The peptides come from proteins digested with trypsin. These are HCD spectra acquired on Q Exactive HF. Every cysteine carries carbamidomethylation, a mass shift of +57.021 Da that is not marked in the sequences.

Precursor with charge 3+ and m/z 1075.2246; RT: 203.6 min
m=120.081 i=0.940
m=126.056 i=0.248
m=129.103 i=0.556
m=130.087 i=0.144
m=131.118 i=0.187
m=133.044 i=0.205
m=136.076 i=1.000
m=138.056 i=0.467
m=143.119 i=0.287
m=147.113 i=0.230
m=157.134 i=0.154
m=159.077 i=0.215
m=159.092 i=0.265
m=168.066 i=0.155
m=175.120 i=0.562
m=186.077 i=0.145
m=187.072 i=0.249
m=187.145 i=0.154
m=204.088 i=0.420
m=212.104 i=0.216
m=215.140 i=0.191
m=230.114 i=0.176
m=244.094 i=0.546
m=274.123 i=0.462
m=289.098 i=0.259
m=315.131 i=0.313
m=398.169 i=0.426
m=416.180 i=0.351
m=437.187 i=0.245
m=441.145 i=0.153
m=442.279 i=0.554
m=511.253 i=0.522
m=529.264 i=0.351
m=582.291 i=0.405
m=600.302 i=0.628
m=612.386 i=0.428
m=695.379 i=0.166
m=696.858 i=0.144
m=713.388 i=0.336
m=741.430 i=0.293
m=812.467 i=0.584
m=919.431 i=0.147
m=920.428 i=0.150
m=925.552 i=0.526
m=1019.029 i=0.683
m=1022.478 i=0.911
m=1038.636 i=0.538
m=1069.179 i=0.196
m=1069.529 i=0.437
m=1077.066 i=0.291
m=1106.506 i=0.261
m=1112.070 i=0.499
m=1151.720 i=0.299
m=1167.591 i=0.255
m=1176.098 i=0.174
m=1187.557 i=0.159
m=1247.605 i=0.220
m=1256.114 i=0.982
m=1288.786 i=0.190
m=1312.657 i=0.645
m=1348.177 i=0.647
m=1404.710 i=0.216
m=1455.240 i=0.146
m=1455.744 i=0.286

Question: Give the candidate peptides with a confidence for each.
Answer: DAGATLAICQWGFDDEANHLLLAEGLPAVR
Confidence: 90%

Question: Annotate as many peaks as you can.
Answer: 120.081: immonium F | 133.044: immonium C(cam) | 159.077: a2 | 159.092: immonium W | 175.120: y1 | 187.072: b2 | 187.145: internal TL-CO | 212.104: internal GAT-H2O | 215.140: internal TL | 230.114: internal GAT | 244.094: b3 | 274.123: internal IC | 289.098: internal CQ | 315.131: b4 | 398.169: b5-H2O | 416.180: b5 | 442.279: y4 | 511.253: b6-H2O | 529.264: b6 | 582.291: b7-H2O | 600.302: b7 | 612.386: y6 | 695.379: b8-H2O | 713.388: b8 | 741.430: y7 | 812.467: y8 | 925.552: y9 | 1019.029: y19 2+ | 1038.636: y10 | 1069.529: precursor-NH3 3+ | 1112.070: y20 2+ | 1151.720: y11 | 1167.591: y21-NH3 2+ | 1176.098: y21 2+ | 1187.557: b11 | 1247.605: y22-NH3 2+ | 1256.114: y22 2+ | 1288.786: y12 | 1312.657: y23 2+ | 1348.177: y24 2+ | 1404.710: y25 2+ | 1455.240: y26 2+ | 1455.744: y26 2+ 13C

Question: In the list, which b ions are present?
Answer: b2, b3, b4, b5, b6, b7, b8 and b11.